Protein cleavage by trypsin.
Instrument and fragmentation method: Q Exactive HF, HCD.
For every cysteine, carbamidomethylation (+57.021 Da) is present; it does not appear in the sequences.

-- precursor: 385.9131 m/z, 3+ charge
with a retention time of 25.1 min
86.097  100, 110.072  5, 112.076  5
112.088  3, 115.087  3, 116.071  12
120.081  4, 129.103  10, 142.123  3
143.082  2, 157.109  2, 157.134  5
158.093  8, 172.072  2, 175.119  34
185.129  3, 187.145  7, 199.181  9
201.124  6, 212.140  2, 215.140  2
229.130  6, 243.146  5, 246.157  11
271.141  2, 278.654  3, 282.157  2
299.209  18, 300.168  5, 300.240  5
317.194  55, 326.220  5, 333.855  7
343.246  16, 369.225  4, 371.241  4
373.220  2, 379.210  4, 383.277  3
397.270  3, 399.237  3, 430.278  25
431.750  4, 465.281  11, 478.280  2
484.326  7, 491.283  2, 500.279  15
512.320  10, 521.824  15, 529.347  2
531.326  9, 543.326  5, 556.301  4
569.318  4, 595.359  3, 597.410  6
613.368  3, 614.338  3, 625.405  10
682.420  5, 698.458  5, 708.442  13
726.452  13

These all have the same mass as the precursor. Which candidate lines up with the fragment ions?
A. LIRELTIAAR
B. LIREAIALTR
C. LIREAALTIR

It is A, LIRELTIAAR. The counts of b and y ions that match are 11 for A, 5 for B and 5 for C.

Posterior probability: 99%
Matched peaks: 86.097 -> imm L/I; 112.088 -> imm R-NH3; 115.087 -> int AA-CO; 143.082 -> int AA; 157.109 -> y1-H2O; 157.134 -> int IA-CO; 158.093 -> y1-NH3; 175.119 -> y1; 185.129 -> int IA; 187.145 -> int LT-CO; 199.181 -> a2; 215.140 -> int LT; 229.130 -> y2-NH3; 246.157 -> y2; 300.168 -> y3-NH3; 317.194 -> y3; 383.277 -> b3; 399.237 -> int IRE; 430.278 -> y4; 465.281 -> y8++; 484.326 -> a4; 512.320 -> b4; 521.824 -> y9++; 531.326 -> y5; 597.410 -> a5; 625.405 -> b5; 698.458 -> a6; 708.442 -> b6-H2O; 726.452 -> b6